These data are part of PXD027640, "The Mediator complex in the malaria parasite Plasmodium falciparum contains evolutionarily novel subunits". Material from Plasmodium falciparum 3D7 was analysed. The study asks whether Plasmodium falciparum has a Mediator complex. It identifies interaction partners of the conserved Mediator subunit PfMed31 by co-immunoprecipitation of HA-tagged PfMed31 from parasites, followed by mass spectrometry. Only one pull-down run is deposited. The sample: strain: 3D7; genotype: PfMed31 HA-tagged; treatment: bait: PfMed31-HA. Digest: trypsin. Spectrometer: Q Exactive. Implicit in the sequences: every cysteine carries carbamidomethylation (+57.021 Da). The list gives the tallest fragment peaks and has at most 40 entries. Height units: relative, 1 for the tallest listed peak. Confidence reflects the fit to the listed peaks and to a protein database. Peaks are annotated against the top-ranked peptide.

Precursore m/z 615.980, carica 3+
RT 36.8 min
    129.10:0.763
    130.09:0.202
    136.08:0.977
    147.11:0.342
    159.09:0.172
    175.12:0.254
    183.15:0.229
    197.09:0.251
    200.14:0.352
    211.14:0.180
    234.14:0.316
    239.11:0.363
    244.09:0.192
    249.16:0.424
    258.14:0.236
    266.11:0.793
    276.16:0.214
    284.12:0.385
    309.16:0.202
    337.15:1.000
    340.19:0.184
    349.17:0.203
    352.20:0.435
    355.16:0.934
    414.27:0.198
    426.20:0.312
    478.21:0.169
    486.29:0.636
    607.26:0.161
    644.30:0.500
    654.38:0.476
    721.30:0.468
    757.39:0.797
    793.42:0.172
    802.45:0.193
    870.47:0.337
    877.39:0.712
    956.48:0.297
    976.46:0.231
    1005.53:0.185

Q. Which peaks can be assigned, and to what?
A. 129.10 [y1-H2O]; 130.09 [y1-NH3]; 136.08 [imm. Y]; 147.11 [y1]; 234.14 [y2]; 239.11 [b2]; 244.09 [int NE]; 349.17 [y3]; 352.20 [b3]; 478.21 [y4]; 607.26 [y5]; 644.30 [b5]; 721.30 [y6]; 757.39 [b6]; 870.47 [b7]; 877.39 [y8]; 976.46 [y9]

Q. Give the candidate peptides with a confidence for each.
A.
- THLYELLVGVNEEDSK [99%]

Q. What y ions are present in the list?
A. y1, y2, y3, y4, y5, y6, y8 and y9.

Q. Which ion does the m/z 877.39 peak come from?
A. That's y8 at m/z 877.39, in other words the last 8 residues (GVNEEDSK), charge 1+.